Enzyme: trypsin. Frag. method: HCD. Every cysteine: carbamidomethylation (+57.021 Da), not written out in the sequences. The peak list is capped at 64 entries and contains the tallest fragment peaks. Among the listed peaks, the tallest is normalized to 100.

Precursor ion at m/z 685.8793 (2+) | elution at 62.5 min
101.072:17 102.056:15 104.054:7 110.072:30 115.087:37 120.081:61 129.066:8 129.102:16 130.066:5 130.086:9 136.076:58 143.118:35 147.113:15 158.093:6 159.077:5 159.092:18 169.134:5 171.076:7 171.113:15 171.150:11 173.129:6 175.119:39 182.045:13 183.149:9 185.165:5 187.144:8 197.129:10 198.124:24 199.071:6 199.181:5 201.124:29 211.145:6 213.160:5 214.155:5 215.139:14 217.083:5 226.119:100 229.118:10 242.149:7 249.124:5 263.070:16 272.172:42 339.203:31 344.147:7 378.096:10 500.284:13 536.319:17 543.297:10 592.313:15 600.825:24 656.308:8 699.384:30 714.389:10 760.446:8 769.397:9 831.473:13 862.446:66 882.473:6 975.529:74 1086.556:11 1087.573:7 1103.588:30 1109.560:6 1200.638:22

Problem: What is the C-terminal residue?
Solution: It is arginine (R).

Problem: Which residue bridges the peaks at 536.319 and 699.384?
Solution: gap=163.065; residue=tyrosine (Y); residue mass=163.063

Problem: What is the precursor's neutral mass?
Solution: The expression (m/z − 1.00728) × 2 evaluates to 1369.744 Da.

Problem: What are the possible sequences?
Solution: AVPQLYYFTIR
Certainty: 99%

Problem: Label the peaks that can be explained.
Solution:
226.119	internal PQ
975.529	y7
862.446	y6
120.081	immonium F
136.076	immonium Y
175.119	y1
143.118	a2
339.203	internal PQL
699.384	y5
1103.588	y8
198.124	internal PQ-CO
600.825	y9²⁺
1200.638	y9
101.072	immonium Q
536.319	y4
592.313	y9-NH3²⁺
171.113	b2
215.139	internal TI
1086.556	y8-NH3
197.129	internal VP
543.297	y8-H2O²⁺
187.144	internal TI-CO
242.149	internal QL
158.093	y1-NH3
214.155	internal QL-CO
249.124	internal FT
169.134	internal VP-CO

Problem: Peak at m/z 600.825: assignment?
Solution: The peak at m/z 600.825 comes from y9²⁺, that is, the last 9 residues (PQLYYFTIR), charge 2+.

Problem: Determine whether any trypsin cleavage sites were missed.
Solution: Count: 0.

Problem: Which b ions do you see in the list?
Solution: b2.

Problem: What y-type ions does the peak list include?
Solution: y1, y4, y5, y6, y7, y8 and y9.